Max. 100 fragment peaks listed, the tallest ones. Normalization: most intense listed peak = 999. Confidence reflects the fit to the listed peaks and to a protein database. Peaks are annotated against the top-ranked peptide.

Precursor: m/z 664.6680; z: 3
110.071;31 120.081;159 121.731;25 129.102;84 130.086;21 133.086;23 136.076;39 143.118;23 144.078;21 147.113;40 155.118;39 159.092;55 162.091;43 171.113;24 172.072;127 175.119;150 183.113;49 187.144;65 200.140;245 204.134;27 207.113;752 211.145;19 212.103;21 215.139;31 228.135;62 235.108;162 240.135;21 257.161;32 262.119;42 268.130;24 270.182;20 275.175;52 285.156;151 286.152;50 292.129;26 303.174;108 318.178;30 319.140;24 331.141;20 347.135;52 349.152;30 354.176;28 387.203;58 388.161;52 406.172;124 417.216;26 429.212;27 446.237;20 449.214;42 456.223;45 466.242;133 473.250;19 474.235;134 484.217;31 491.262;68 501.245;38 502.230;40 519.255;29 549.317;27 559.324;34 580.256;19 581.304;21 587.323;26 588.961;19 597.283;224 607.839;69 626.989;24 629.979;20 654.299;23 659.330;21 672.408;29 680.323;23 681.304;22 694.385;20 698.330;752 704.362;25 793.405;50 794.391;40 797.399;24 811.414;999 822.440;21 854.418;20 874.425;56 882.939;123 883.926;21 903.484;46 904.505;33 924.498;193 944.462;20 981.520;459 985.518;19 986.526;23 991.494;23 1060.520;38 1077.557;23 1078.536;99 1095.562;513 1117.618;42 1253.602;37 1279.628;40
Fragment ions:
m/z 129.10: y1-H2O
m/z 130.09: y1-NH3
m/z 147.11: y1
m/z 159.09: Imm-W
m/z 200.14: a2
m/z 204.13: y2
m/z 228.14: b2
m/z 257.16: a3
m/z 268.13: b3-NH3
m/z 285.16: b3
m/z 318.18: y3
m/z 429.21: y4-NH3
m/z 446.24: y4
m/z 559.32: y5
m/z 588.96: y15³⁺
m/z 672.41: y6
m/z 704.36: y12²⁺
m/z 797.40: y13²⁺
m/z 854.42: y14²⁺
m/z 874.43: y15-NH3²⁺
m/z 882.94: y15²⁺
m/z 1279.63: y11
First choice: NLGNWKEEAQQLLQNGK with a sodium ion in place of a proton (+21.982 Da) (unlocalised) (low)
Observed mass: 1990.982 Da

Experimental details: Material from Homo sapiens was analysed. Experimental condition: material: integrin adhesion complexes from keratinocytes; time: 72 h culture; extract: DTBP-crosslinked integrin adhesion complex isolation, in-gel trypsin digestion. Protein cleavage by trypsin. Data acquired on Q Exactive HF.